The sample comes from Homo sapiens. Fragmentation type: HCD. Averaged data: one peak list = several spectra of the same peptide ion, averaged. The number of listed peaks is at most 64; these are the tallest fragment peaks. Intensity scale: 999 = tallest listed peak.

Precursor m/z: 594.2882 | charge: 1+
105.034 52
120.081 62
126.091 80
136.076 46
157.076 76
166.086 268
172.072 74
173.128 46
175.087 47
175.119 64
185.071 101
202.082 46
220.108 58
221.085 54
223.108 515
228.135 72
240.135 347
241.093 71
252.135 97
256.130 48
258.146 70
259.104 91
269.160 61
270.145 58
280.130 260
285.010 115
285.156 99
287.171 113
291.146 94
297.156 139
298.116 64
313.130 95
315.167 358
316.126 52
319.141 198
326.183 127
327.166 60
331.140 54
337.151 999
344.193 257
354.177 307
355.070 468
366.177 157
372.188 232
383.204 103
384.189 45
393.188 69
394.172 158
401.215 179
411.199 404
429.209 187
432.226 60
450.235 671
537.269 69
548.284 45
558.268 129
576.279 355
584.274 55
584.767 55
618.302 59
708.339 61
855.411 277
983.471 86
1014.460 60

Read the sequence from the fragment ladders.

Precursor record: m/z 594.2882 | charge 1+ | neutral mass 593.281 Da.

The y series goes from the C-terminus, and its starting value is water plus a proton (19.018):
y1 166.086: +147.068 = F
y2 223.108: +57.022 = G
y3 280.130: +57.022 = G
y4 337.151: +57.021 = G
y5 450.235: +113.084 = L/I
y6 537.269: +87.034 = S
Gap between the last y ion and the whole peptide (MH+): 57.02 = G

b series from the N-terminal end, starting value H+ (1.007):
b(n) 258.146: +257.139 = a gap (could be E + K, or R + T, in either order)
b(n) 315.167: +57.021 = G
b(n) 372.188: +57.021 = G
b(n) 429.209: +57.021 = G
Subtracting water and the last b ion from MH+: 147.07 = F

Calculated mass 593.281 Da; matched peptide GSLGGGF. The steps do not tell L from I, so the letters chosen there are not shown by the ladders.

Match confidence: 0.99
Interpreted peaks:
- 120.081: immonium F
- 166.086: y1
- 172.072: int(GGG)
- 223.108: y2
- 228.135: int(LGG)
- 258.146: b3
- 280.130: y3
- 285.156: int(LGGG)
- 287.171: a4
- 297.156: b4-H2O
- 315.167: b4
- 319.141: y4-H2O
- 337.151: y4
- 344.193: a5
- 354.177: b5-H2O
- 372.188: b5
- 401.215: a6
- 411.199: b6-H2O
- 429.209: b6
- 450.235: y5
- 537.269: y6
- 576.279: p-H2O